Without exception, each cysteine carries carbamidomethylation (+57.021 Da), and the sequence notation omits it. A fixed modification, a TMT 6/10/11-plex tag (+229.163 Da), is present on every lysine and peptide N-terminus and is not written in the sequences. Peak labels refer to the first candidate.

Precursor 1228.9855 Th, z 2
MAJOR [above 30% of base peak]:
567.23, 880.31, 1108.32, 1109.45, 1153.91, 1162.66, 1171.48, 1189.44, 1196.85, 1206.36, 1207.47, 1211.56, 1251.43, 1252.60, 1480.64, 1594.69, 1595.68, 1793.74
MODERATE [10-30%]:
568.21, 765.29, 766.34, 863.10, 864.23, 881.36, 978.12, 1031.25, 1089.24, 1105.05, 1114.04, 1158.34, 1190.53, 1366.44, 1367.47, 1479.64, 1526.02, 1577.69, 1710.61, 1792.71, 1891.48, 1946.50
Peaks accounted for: 567.23 [y5], 1251.43 [y11], 1366.44 [y12 +D], 1479.64 [y13 +L], 1594.69 [y14 +D], 863.10 [b5], 978.12 [b6 +D], 1206.36 [b8 +LD], 765.29 [b5-H3PO4], 880.31 [b6-H3PO4], 1108.32 [b8-H3PO4], 1792.71 [b14-H3PO4], 1031.25 [y9 or y18 2+], 568.21 [y5 isotope], 766.34 [b5-H3PO4 isotope], 881.36 [b6-H3PO4 isotope], 1207.47 [b8 isotope], 1367.47 [y12 isotope]
First choice: S(+79.97)MGYDDLDYGMMSDYGTAR (prob. 0.90)
Mods: phosphorylation on S1; Cleavages seen: 5 of 18; Taxon: Homo sapiens; Observed mass: 2455.956 Da; Order not shown by the fragments: S1-D5, Y9-D14, Y15-R19

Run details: Sample source (organism): Homo sapiens. The sample: strain: HEK293T; material: cells; extract: phosphopeptide enrichment (Fe-NTA); fraction: 4. Proteolysis was carried out with trypsin. Fragmentation by CID; spectra measured on Orbitrap Fusion Lumos. Fragment masses are of low resolution, good to about 0.5 m/z.